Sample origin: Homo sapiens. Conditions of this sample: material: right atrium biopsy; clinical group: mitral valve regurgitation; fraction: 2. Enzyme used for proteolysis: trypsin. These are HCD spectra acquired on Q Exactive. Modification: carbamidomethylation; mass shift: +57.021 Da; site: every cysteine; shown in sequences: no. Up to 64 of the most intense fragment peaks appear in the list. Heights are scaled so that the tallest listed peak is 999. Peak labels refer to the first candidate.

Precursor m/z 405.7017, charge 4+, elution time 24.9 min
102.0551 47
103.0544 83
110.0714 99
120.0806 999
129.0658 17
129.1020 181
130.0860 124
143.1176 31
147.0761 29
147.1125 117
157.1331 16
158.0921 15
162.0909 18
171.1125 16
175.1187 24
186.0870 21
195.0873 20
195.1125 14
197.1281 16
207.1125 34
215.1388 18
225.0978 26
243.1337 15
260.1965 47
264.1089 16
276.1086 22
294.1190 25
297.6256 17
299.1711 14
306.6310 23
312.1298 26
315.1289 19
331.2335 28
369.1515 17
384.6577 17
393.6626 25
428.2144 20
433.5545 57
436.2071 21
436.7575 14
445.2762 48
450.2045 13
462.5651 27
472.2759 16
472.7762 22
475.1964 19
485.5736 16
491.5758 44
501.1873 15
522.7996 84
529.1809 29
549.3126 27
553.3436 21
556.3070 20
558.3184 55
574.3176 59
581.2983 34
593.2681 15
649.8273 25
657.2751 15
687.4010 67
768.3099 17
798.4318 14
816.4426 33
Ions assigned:
147.1125  y(1)
260.1965  y(2)
331.2335  y(3)
445.2762  y(4)
574.3176  y(5)
687.4010  y(6)
816.4426  y(7)
472.7762  y(8)^2
581.2983  y(10)^2
649.8273  y(11)^2
433.5545  y(11)^3
462.5651  y(12)^3
491.5758  y(13)^3
129.1020  y(1)-H2O
130.0860  y(1)-NH3
556.3070  y(5)-H2O
798.4318  y(7)-H2O
207.1125  a(2)
158.0921  int(NA-CO)
186.0870  int(NA)
195.0873  int(HG)
215.1388  int(EL-CO)
225.0978  int(SH)
243.1337  int(EL)
294.1190  int(SSH-H2O)
299.1711  int(NAL)
312.1298  int(SSH)
315.1289  int(ENA)
369.1515  int(SSHG)
428.2144  int(LENA)
475.1964  int(GCKE)
102.0551  immonium E
110.0714  immonium H
120.0806  immonium F
Interpretation: FSSHGCKELENALK [99%]
PTMs: only the fixed ones | Theoretical neutral mass: 1618.7773 Da | Precursor mass error: +0.2 ppm | Explained intensity: 76% | Protein: Complement component C7 (C7, P10643) | Location: 348-361 | Measured neutral mass: 1618.778 Da